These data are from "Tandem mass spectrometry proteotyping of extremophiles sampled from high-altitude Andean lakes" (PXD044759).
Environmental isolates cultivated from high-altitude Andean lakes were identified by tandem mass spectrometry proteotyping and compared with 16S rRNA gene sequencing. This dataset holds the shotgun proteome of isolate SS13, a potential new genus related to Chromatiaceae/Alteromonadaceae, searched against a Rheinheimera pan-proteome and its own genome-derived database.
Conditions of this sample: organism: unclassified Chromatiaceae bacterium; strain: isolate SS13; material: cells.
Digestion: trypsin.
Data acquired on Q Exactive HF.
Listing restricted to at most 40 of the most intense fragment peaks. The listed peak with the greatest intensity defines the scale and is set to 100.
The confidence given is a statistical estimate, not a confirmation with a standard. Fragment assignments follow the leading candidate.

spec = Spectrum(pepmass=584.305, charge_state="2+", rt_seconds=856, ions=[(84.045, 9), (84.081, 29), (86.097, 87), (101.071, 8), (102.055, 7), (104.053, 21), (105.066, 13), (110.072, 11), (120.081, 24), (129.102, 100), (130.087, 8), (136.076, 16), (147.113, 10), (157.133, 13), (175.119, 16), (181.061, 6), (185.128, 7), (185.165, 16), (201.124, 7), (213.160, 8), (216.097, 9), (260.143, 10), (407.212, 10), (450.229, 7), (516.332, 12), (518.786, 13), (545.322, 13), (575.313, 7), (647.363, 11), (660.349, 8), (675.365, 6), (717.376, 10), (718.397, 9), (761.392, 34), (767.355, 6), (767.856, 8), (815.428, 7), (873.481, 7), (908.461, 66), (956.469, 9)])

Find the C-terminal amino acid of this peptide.
R, arginine.

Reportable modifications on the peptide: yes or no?
None.

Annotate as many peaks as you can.
86.097 L/I immonium, 908.461 y7, 761.392 y6, 84.081 K-NH3 immonium, 120.081 F immonium, 104.053 M immonium, 175.119 y1, 545.322 y4, 518.786 y8^2, 260.143 b2, 407.212 b3, 84.045 E-H2O immonium, 102.055 E immonium

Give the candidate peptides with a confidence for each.
MKFSEAWLR
Certainty: confident, 98%

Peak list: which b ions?
b2 and b3.

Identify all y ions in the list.
y1, y4, y6, y7 and y8.

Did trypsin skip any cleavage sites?
After K2; 1 in total.

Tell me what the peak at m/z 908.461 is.
mz=908.461; ion=y7; description=the last 7 residues (FSEAWLR), charge 1+